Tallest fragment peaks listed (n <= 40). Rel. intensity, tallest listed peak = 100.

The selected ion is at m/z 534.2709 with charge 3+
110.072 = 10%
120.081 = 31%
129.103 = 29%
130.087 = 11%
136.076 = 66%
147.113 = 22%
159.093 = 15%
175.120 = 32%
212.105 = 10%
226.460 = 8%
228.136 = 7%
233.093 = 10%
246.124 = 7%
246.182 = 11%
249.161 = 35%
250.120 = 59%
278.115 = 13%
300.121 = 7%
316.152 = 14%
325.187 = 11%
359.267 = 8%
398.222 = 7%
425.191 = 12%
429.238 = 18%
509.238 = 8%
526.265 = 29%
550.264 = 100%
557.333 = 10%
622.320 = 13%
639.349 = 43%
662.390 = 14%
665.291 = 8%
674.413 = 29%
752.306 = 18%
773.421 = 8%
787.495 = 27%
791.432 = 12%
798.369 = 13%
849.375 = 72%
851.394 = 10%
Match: DKAPNLLPSDPYDR (probable)
Elemental formula: C70H109N19O24 | Monoisotopic mass: 1599.7893 Da | Precursor mass error: +1.0 ppm | Intensity explained: 48% | Bond coverage: 6 of 13 | Order not shown by the fragments: D1-N5, P8-S9, P11-D13
Annotated peaks: 175.120: y1 +R, 550.264: y4 +PYD, 665.291: y5 +D, 849.375: y7 +PS, 425.191: y7 2+, 526.265: b5, 639.349: b6 +L, 509.238: b5-NH3, 622.320: b6-NH3, 212.105: int(PN), 228.136: int(NL), 300.121: int(PSD), 325.187: int(PNL), 136.076: immonium Y

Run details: The digesting enzyme was trypsin. MS/MS fragmentation: HCD.